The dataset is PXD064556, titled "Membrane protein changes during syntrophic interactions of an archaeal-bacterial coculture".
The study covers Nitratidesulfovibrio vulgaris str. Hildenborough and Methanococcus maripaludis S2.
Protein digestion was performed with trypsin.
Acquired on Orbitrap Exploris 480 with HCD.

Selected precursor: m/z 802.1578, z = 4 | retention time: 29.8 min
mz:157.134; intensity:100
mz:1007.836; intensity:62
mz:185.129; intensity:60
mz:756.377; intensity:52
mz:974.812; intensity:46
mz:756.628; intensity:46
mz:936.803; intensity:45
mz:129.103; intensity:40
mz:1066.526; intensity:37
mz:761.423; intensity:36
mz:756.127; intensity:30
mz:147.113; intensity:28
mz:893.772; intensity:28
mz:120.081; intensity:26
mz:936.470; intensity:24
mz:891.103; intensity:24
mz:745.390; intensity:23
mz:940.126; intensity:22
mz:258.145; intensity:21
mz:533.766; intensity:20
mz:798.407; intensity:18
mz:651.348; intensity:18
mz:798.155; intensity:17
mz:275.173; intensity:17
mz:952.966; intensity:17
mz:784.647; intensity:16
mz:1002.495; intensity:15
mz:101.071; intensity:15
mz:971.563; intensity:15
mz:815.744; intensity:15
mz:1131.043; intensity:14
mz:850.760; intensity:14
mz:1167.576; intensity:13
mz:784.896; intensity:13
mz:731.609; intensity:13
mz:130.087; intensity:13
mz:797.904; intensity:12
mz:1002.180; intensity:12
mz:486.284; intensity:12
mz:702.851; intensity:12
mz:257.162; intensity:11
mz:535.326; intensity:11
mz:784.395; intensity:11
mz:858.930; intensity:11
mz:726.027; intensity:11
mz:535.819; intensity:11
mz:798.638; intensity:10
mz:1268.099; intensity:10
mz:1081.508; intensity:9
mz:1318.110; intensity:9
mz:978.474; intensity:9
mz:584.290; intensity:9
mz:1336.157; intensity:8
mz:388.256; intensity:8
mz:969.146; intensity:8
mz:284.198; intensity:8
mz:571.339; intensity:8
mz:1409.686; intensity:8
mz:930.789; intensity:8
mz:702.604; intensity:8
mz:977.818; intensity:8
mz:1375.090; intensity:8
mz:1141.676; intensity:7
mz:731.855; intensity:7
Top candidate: AIVDKEFNRIDWNDTEINRDPEFLQK
Match confidence: 90%
Modifications: none
Formula: C142H217N39O46
Calculated mass: 3204.5840 Da
Precursor error: +5.6 ppm
Matched intensity: 77%
Bonds covered: 13 of 25
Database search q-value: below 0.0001
Protein's organism: Nitratidesulfovibrio vulgaris
Peak annotations:
ion	m/z
y1	147.113
y2	275.173
y3	388.256
y4	535.326
y6	761.423
y12^2	745.390
y15^2	952.966
y20^3	850.760
y21^3	893.772
y22^3	936.470
y23^3	974.812
y24^3	1007.836
y24^4	756.127
y25^4	784.395
b2	185.129
b3	284.198
b11^2	651.348
b14^2	858.930
b20^3	815.744
b22^2	1336.157
b22^3	891.103
b23^2	1409.686
b23^3	940.126
b24^3	977.818
y1-H2O	129.103
y1-NH3	130.087
y2-H2O	257.162
y2-NH3	258.145
a2	157.134
precursor-NH3^4	797.904
Imm-Q	101.071
Imm-F	120.081
y24^4 13C	756.377
y24^4 13C2	756.628
y25^4 13C	784.647
y25^4 13C2	784.896
precursor-NH3^4 13C	798.155
precursor-NH3^4 13C2	798.407
y22^3 13C	936.803
Likely also present: AGIKYPLIDVAVTPMGNGAGHAVR [z=3] - b9 971.563, y11 1066.526, b11 1141.676, y12 1167.576